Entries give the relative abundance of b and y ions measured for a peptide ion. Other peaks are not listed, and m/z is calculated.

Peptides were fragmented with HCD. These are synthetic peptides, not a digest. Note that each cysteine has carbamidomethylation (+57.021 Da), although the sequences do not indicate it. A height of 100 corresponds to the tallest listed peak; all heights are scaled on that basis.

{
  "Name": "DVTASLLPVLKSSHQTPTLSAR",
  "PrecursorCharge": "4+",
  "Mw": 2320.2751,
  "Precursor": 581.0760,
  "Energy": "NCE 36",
  "mass": [811.455, 644.373, 713.394, 1184.602, 215.103, 873.479, 745.420, 867.997, 656.852, 1010.538, 1312.697, 541.306, 762.928, 1097.570, 373.214, 592.805, 316.150, 333.188, 175.119, 322.690, 547.320, 549.289, 505.773, 446.272],
  "i": [100.0, 55.0, 34.0, 32.0, 29.0, 21.0, 20.0, 19.0, 18.0, 15.0, 13.0, 12.0, 12.0, 11.0, 9.0, 9.0, 8.0, 8.0, 7.0, 6.0, 4.0, 4.0, 3.0, 2.0],
  "annotation": ["y15 2+", "y6", "y13 2+", "y11", "b2", "y8", "y7", "y16 2+", "y12 2+", "y9", "y12", "y15 3+", "y14 2+", "y10", "y7 2+", "y11 2+", "b3", "y3", "y1", "y6 2+", "y5", "y10 2+", "y9 2+", "y4"]
}

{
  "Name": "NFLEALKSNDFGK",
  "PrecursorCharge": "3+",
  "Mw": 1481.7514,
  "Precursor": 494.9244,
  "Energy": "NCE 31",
  "mass": [554.785, 611.327, 490.264, 667.305, 351.203, 795.400, 147.113, 262.119, 204.134, 684.862, 398.203, 454.745, 979.521, 375.203, 580.273, 908.484, 1108.563],
  "i": [100.0, 85.5, 56.7, 56.7, 51.6, 37.1, 32.0, 23.7, 22.7, 20.6, 16.5, 16.5, 16.5, 12.4, 11.3, 10.3, 8.2],
  "annotation": ["y10 2+", "y11 2+", "y9 2+", "y6", "y3", "y7", "y1", "b2", "y2", "y12 2+", "y7 2+", "y8 2+", "y9", "b3", "y5", "y8", "y10"]
}

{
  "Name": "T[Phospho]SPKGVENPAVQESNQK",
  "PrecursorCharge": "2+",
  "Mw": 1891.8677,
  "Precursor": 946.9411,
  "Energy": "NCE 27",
  "mass": [812.918, 1000.506, 856.434, 1399.681, 733.348, 1114.549, 1243.591, 1527.776, 476.246, 605.289, 389.214, 832.416, 1342.660, 275.171, 764.392, 903.453, 147.113],
  "i": [100.0, 44.0, 42.0, 27.0, 23.0, 22.0, 19.0, 16.0, 13.0, 11.0, 8.0, 8.0, 7.0, 6.0, 6.0, 5.0, 2.0],
  "annotation": ["y15 2+", "y9", "y16 2+", "y13", "y6", "y10", "y11", "y14", "y4", "y5", "y3", "y7", "y12", "y2", "y14 2+", "y8", "y1"]
}

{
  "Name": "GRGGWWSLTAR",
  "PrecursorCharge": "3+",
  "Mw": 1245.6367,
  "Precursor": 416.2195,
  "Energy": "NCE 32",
  "mass": [547.320, 347.204, 460.288, 514.252, 175.119, 328.173, 246.156, 700.331, 787.363, 214.130, 733.399, 257.630, 350.669, 230.648],
  "i": [100.0, 75.0, 50.0, 43.0, 36.0, 15.0, 14.0, 9.0, 7.0, 6.0, 4.0, 2.0, 2.0, 1.0],
  "annotation": ["y5", "y3", "y4", "b5", "y1", "b4", "y2", "b6", "b7", "b2", "y6", "b5 2+", "b6 2+", "y4 2+"]
}

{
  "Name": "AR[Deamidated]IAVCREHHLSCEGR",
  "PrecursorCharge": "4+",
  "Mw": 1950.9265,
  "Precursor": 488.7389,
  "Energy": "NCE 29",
  "mass": [575.275, 537.581, 608.246, 721.330, 429.698, 513.902, 805.867, 770.349, 229.130, 720.815, 232.140, 498.227, 521.214, 858.389, 480.879, 616.309],
  "i": [100.0, 55.0, 18.0, 15.0, 11.0, 10.0, 10.0, 9.0, 6.0, 5.0, 4.0, 4.0, 3.0, 3.0, 2.0, 2.0],
  "annotation": ["y14 3+", "y13 3+", "y5", "y6", "y7 2+", "y12 3+", "y13 2+", "y12 2+", "b2", "y11 2+", "y2", "y8 2+", "y4", "y7", "y11 3+", "b10 2+"]
}

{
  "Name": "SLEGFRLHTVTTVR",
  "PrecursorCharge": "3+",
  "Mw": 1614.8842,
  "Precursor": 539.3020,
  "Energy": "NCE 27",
  "mass": [708.391, 643.870, 201.123, 676.399, 476.283, 575.351, 521.277, 470.754, 615.359, 175.119, 330.166, 541.825, 570.812, 764.933, 803.441, 940.500, 690.357],
  "i": [100.0, 40.0, 18.0, 9.0, 8.0, 7.0, 6.0, 5.0, 4.0, 2.0, 2.0, 2.0, 2.0, 2.0, 2.0, 2.0, 1.0],
  "annotation": ["y12 2+", "y11 2+", "b2", "y6", "y4", "y5", "b9 2+", "b8 2+", "y10 2+", "y1", "b3", "y9 2+", "b10 2+", "y13 2+", "b7", "b8", "b6"]
}

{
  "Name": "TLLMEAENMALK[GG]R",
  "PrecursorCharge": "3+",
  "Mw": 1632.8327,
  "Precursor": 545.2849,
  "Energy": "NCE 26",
  "mass": [710.358, 215.139, 653.816, 601.378, 530.341, 588.306, 328.223, 732.419, 417.257, 846.461, 175.119, 523.774, 902.429, 975.504, 1046.541, 423.734, 1175.584, 301.193, 366.713, 488.256, 659.343, 766.900, 788.386, 459.264, 1033.469, 265.674],
  "i": [100.0, 47.0, 42.0, 34.0, 22.0, 21.0, 12.0, 12.0, 11.0, 10.0, 7.0, 7.0, 7.0, 6.0, 6.0, 4.0, 4.0, 3.0, 3.0, 3.0, 3.0, 3.0, 3.0, 2.0, 2.0, 1.0],
  "annotation": ["y11 2+", "b2", "y10 2+", "y4", "y3", "b5", "b3", "y5", "y2", "y6", "y1", "y8 2+", "b8", "y7", "y8", "y6 2+", "y9", "y4 2+", "y5 2+", "y7 2+", "b6", "y12 2+", "b7", "b4", "b9", "y3 2+"]
}

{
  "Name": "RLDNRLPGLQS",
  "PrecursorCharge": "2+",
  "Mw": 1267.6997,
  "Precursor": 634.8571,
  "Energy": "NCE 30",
  "mass": [501.267, 655.363, 614.351, 234.108, 768.448, 922.522, 106.050, 347.193, 461.764, 1035.606],
  "i": [100.0, 29.0, 26.0, 24.0, 19.0, 14.0, 10.0, 4.0, 2.0, 2.0],
  "annotation": ["y5", "b5", "y6", "y2", "b6", "b8", "y1", "y3", "b8 2+", "b9"]
}

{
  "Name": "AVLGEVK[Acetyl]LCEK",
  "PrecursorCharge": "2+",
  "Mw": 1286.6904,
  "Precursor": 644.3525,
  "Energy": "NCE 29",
  "mass": [1004.508, 171.113, 1117.592, 719.376, 559.300, 818.444, 549.270, 436.186, 947.487, 284.197, 569.329, 470.261, 147.113, 276.155, 341.218, 409.726, 502.758, 474.247, 360.191, 739.435, 608.834],
  "i": [100.0, 62.0, 51.0, 44.0, 38.0, 38.0, 31.0, 24.0, 18.0, 12.0, 8.0, 7.0, 5.0, 5.0, 5.0, 5.0, 4.0, 3.0, 2.0, 2.0, 1.0],
  "annotation": ["y8", "b2", "y9", "y5", "y9 2+", "y6", "y4", "y3", "y7", "b3", "b6", "b5", "y1", "y2", "b4", "y6 2+", "y8 2+", "y7 2+", "y5 2+", "b7", "y10 2+"]
}

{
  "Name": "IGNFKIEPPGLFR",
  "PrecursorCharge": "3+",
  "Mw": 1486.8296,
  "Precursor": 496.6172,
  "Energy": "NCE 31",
  "mass": [589.346, 343.703, 686.398, 295.176, 802.446, 492.293, 560.319, 673.403, 171.113, 175.119, 322.187, 815.441, 280.663, 401.727, 435.271, 928.525, 337.205, 450.253],
  "i": [100.0, 83.0, 66.0, 25.0, 21.0, 20.0, 19.0, 17.0, 4.0, 4.0, 4.0, 4.0, 2.0, 2.0, 2.0, 2.0, 1.0, 1.0],
  "annotation": ["y5", "y6 2+", "y6", "y5 2+", "b7", "y4", "b5", "b6", "b2", "y1", "y2", "y7", "b5 2+", "b7 2+", "y3", "y8", "b6 2+", "b8 2+"]
}

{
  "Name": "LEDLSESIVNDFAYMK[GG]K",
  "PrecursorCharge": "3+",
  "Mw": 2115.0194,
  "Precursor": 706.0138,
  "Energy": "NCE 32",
  "mass": [683.354, 754.392, 389.251, 358.161, 520.291, 243.134, 1130.530, 901.460, 1229.598, 1016.487, 147.113, 774.352, 558.277, 887.436, 687.320, 1215.574, 937.454, 471.245, 1429.714],
  "i": [100.0, 90.0, 88.0, 82.0, 71.0, 65.0, 63.0, 42.0, 37.0, 36.0, 29.0, 20.0, 18.0, 15.0, 12.0, 11.0, 10.0, 9.0, 9.0],
  "annotation": ["y4", "y5", "y2", "b3", "y3", "b2", "y8", "y6", "y9", "y7", "y1", "b7", "b5", "b8", "b6", "b11", "y15 2+", "b4", "y11"]
}

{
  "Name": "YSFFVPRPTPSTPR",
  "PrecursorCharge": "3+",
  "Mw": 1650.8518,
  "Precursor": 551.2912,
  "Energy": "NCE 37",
  "mass": [744.902, 627.851, 701.385, 504.783, 554.317, 755.405, 251.103, 175.119, 557.304, 272.172, 456.257, 279.156, 378.206, 398.171],
  "i": [100.0, 95.0, 92.0, 71.0, 52.0, 44.0, 18.0, 11.0, 10.0, 9.0, 4.0, 1.0, 1.0, 1.0],
  "annotation": ["y13 2+", "y11 2+", "y12 2+", "y9 2+", "y10 2+", "y7", "b2", "y1", "y5", "y2", "y8 2+", "y5 2+", "y7 2+", "b3"]
}

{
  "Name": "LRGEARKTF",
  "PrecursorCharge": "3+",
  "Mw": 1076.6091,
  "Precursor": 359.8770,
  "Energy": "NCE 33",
  "mass": [406.248, 166.086, 456.257, 342.201, 270.192, 311.687, 456.772, 527.294, 267.134, 327.214, 683.395, 622.367, 404.719, 482.770, 551.330, 228.632, 751.410, 808.431],
  "i": [100.0, 69.0, 52.0, 37.0, 16.0, 14.0, 12.0, 12.0, 7.0, 6.0, 6.0, 4.0, 3.0, 3.0, 3.0, 2.0, 2.0, 2.0],
  "annotation": ["b7 2+", "y1", "b4", "b6 2+", "b2", "y5 2+", "b8 2+", "b5", "y2", "b3", "b6", "y5", "y7 2+", "y8 2+", "y4", "b4 2+", "y6", "y7"]
}

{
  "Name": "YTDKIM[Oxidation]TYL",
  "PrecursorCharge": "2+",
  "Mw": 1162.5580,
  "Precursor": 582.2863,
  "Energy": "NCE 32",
  "mass": [869.407, 265.118, 768.360, 132.102, 295.165, 899.454, 621.324, 1000.502, 508.240, 384.683, 435.207, 1032.471, 784.427, 380.145, 543.248],
  "i": [100.0, 90.0, 65.0, 61.0, 54.0, 47.0, 39.0, 33.0, 23.0, 17.0, 16.0, 15.0, 12.0, 11.0, 11.0],
  "annotation": ["b7", "b2", "b6", "y1", "y2", "y7", "b5", "y8", "b4", "b6 2+", "b7 2+", "b8", "y6", "b3", "y4"]
}